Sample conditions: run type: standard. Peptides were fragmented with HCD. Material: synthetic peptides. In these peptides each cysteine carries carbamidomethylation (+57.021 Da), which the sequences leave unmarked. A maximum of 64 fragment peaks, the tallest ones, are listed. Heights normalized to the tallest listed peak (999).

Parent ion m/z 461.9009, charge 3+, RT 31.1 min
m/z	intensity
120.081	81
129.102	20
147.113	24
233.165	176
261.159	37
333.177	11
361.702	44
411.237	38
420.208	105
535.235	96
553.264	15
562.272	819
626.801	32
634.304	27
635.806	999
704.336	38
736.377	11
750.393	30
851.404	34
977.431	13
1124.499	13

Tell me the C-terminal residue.
Lysine, written K.

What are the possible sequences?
{"LFGREFVDSGEK": 0.99}

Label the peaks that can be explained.
ion	m/z
imm F	120.081
y1-H2O	129.102
y1	147.113
a2	233.165
b2	261.159
y3	333.177
y4	420.208
y5	535.235
y10-H2O(2+)	553.264
y10(2+)	562.272
y11-H2O(2+)	626.801
y6	634.304
y11(2+)	635.806
b6	750.393

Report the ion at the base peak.
The peak at m/z 635.806 belongs to y11(2+), i.e. the last 11 residues (FGREFVDSGEK), charge 2+.

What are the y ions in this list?
y1, y3, y4, y5, y6, y10 and y11.

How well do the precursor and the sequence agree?
Referenced to the computed m/z of 461.9016, the error is -1.6 ppm.